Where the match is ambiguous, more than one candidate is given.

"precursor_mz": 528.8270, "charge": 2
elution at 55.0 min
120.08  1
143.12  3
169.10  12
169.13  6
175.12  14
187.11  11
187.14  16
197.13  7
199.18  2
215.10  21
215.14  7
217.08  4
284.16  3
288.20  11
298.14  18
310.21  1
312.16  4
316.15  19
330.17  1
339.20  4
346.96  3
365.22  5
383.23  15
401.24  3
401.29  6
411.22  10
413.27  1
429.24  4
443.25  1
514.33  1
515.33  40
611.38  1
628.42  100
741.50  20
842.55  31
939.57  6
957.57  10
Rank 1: VDTILNLIR - 0.99
Mods: none
Elemental formula: C47H85N13O14
Share of listed intensity explained: 86%
Bond coverage: 8 of 8
Observed mass: 1055.639 Da
Order taken from the database: none
Peak labels: y5 at 628.42; y4 at 515.33; y7 at 842.55; b2 at 215.10; y6 at 741.50; b3 at 316.15; b3-18 at 298.14; int(TI-28) at 187.14; y1 at 175.12; y2 at 288.20; a2 at 187.11; y8 at 957.57; b4-18 at 411.22; int(TI) at 215.14; int(TI-18) at 197.13; y3 at 401.29; y8-18 at 939.57; int(DTI-18) at 312.16; int(DT) at 217.08; b4 at 429.24; a4 at 401.24; int(DTI) at 330.17; int(DTIL) at 443.25

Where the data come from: Material from Homo sapiens was analysed. The spectra were recorded with HCD fragmentation.